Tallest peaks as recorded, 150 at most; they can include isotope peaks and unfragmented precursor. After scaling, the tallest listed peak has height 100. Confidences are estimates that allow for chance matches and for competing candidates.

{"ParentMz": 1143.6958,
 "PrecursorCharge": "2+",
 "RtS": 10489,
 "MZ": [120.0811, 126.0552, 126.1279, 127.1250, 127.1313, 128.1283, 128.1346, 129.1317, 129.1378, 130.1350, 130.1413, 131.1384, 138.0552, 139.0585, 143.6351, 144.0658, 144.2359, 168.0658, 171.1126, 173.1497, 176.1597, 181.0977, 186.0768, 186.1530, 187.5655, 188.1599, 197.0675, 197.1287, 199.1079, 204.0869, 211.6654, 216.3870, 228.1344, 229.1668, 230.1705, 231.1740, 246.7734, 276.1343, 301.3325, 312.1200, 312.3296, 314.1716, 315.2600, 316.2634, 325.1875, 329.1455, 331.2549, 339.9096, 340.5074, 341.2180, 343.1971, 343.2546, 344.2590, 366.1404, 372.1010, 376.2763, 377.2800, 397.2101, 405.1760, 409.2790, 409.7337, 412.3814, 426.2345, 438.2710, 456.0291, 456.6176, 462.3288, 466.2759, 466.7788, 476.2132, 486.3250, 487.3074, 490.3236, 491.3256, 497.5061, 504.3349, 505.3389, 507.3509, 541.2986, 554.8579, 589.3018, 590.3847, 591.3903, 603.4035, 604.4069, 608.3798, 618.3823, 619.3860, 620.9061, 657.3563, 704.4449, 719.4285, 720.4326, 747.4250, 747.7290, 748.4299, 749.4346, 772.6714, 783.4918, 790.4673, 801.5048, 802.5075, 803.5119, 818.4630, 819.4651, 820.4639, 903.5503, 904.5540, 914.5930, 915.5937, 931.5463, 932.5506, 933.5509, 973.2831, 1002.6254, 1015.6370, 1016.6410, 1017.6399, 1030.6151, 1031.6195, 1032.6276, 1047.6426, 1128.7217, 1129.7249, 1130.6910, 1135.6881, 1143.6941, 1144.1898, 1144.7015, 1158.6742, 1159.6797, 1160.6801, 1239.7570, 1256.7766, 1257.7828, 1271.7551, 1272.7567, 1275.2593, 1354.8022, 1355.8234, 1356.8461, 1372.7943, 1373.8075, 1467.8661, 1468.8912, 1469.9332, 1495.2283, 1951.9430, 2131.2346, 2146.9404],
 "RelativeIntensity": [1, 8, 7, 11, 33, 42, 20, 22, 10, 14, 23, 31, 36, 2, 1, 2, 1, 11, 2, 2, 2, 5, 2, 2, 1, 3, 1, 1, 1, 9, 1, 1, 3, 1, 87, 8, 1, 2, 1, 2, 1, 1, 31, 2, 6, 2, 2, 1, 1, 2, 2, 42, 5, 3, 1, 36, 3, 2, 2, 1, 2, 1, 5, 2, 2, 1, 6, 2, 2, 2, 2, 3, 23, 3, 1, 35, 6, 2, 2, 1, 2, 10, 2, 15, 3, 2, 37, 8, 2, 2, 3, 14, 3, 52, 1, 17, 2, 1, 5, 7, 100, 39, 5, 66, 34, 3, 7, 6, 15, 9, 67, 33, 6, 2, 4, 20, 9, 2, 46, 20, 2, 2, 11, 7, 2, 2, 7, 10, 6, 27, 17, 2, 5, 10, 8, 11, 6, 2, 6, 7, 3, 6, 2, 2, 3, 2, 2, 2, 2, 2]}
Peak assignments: 120.08 = immonium F | 126.13 = reporter ion | 127.13 = reporter ion | 127.13 = reporter ion | 128.13 = reporter ion | 128.13 = reporter ion | 129.13 = reporter ion | 129.14 = reporter ion | 130.14 = reporter ion | 130.14 = reporter ion | 131.14 = reporter ion | 171.11 = internal-PT-CO | 181.10 = internal-PT-H2O | 199.11 = internal-PT | 228.13 = internal-VQ | 230.17 = tag ion | 231.17 = tag ion isotope | 276.13 = internal-FQ | 314.17 = internal-EAL | 315.26 = a1 | 316.26 = a1 isotope | 325.19 = internal-QIT-H2O | 329.15 = internal-QEA | 341.22 = internal-LVQ | 343.20 = internal-QIT | 343.25 = b1 | 344.26 = b1 isotope | 376.28 = y1 | 377.28 = y1 isotope | 405.18 = internal-FQE | 426.23 = internal-PTVQ | 462.33 = a2 | 476.21 = internal-FQEA | 486.33 = y2-H2O | 487.31 = y2-NH3 | 490.32 = b2 | 491.33 = b2 isotope | 504.33 = y2 | 505.34 = y2 isotope | 590.38 = a3 | 591.39 = a3 isotope | 603.40 = y3 | 604.41 = y3 isotope | 618.38 = b3 | 619.39 = b3 isotope | 704.44 = y4 | 719.43 = a4 | 720.43 = a4 isotope | 747.43 = b4 | 748.43 = b4 isotope | 749.43 = b4 2nd isotope | 783.49 = y5-H2O | 790.47 = a5 | 801.50 = y5 | 802.51 = y5 isotope | 803.51 = y5 2nd isotope | 818.46 = b5 | 819.47 = b5 isotope | 820.46 = b5 2nd isotope | 903.55 = a6 | 904.55 = a6 isotope | 914.59 = y6 | 915.59 = y6 isotope | 931.55 = b6 | 932.55 = b6 isotope | 933.55 = b6 2nd isotope | 1002.63 = a7 | 1015.64 = y7 | 1016.64 = y7 isotope | 1017.64 = y7 2nd isotope | 1030.62 = b7 | 1031.62 = b7 isotope | 1032.63 = b7 2nd isotope | 1128.72 = y8 | 1129.72 = y8 isotope | 1143.69 = prec++ | 1144.19 = prec++ isotope | 1144.70 = prec++ 2nd isotope | 1158.67 = b8 | 1159.68 = b8 isotope | 1160.68 = b8 2nd isotope | 1239.76 = y9-NH3 | 1256.78 = y9 | 1257.78 = y9 isotope | 1271.76 = b9 | 1272.76 = b9 isotope | 1354.80 = b10-H2O | 1372.79 = b10 | 1373.81 = b10 isotope
Peptide candidates:
1) (tmt)-IFQEALVQITLPTVQK(tmt) (near certain, 99%)
Precursor mass error: +0.3 ppm
Explained intensity: 89%
Cleavages seen: 15 of 15
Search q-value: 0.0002
Taxon: Homo sapiens
Measured neutral mass: 2285.377 Da
Order not fixed by the main ion series: none

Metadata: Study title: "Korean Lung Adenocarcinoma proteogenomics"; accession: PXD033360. The analysed material came from Homo sapiens. Conditions of this sample: material: lung tissue; clinical group: never-smoker lung adenocarcinoma without EGFR or ALK alteration; extract: tryptic peptides, high-pH reversed-phase fraction, global proteome; fraction: 3. Cleaved with trypsin. How were the spectra acquired? On Q Exactive, using HCD.